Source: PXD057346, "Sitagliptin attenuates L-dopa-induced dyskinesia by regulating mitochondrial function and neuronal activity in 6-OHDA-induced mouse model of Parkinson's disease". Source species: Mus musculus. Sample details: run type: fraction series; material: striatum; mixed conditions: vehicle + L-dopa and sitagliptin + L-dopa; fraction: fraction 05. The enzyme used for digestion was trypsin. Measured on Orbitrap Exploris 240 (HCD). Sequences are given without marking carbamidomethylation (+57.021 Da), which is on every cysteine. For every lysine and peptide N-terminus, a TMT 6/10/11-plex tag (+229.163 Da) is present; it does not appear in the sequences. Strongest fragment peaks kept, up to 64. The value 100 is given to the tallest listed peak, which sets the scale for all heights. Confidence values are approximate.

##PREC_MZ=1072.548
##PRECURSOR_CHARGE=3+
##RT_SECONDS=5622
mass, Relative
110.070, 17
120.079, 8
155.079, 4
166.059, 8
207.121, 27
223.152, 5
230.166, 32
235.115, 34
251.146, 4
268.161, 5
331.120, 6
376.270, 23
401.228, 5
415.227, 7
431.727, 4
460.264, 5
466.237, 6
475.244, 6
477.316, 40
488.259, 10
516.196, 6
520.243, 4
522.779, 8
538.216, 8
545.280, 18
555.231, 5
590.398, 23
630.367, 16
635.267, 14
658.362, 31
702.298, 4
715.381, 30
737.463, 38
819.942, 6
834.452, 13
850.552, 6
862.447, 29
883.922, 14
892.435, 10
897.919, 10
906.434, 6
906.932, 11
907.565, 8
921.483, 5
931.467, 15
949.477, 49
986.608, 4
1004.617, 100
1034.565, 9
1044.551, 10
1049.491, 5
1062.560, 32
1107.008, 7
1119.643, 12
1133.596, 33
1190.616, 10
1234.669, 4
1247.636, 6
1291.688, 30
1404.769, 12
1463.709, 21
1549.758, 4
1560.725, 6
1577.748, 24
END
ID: GNSGLGFSIAGGTDNPHIGDDPGIFITK
ID confidence: 99%
PTMs: only the fixed ones
Molecular formula: C137[13C]8H225N35[15N]2O45
Monoisotopic mass: 3214.6664 Da
Share of listed intensity explained: 91%
Bond coverage: 24 of 27
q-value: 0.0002
Protein: Disks large homolog 2 (Dlg2, Q91XM9)
Position in protein: 104-131
Species: Mus musculus
Precursor neutral mass: 3214.622 Da
Fragment matches: 1004.617 -> y7 | 949.477 -> b8 | 477.316 -> y2 | 737.463 -> y4 | 235.115 -> int PH | 1133.596 -> b10 | 1062.560 -> b9 | 230.166 -> intact tag | 658.362 -> b5 | 1291.688 -> y10 | 715.381 -> b6 | 862.447 -> b7 | 207.121 -> int PH-28 | 1577.748 -> b15 | 376.270 -> y1 | 590.398 -> y3 | 1463.709 -> b14 | 545.280 -> b4 | 110.070 -> immonium H | 630.367 -> a5 | 931.467 -> b8-18 | 635.267 -> int PHIGDD | 834.452 -> a7 | 1404.769 -> y11 | 1119.643 -> y8 | 906.932 -> b17^2 M+1 | 1190.616 -> b11 | 1044.551 -> b9-18 | 488.259 -> b3 | 897.919 -> b17-17^2 | 1034.565 -> a9 | 907.565 -> y6 | 120.079 -> immonium F | 415.227 -> int PGIF | 906.434 -> b17^2 | 1247.636 -> b12 | 850.552 -> y5 | 819.942 -> y13^2 | 331.120 -> int TDN | 1560.725 -> b15-17 | 223.152 -> int HI-28 | 401.228 -> b2 | 268.161 -> int PGI | 921.483 -> a8 | 460.264 -> a3 | 251.146 -> int HI | 1549.758 -> a15 | 986.608 -> y7-18 | 1234.669 -> y9 | 155.079 -> int PG | 520.243 -> int PHIGD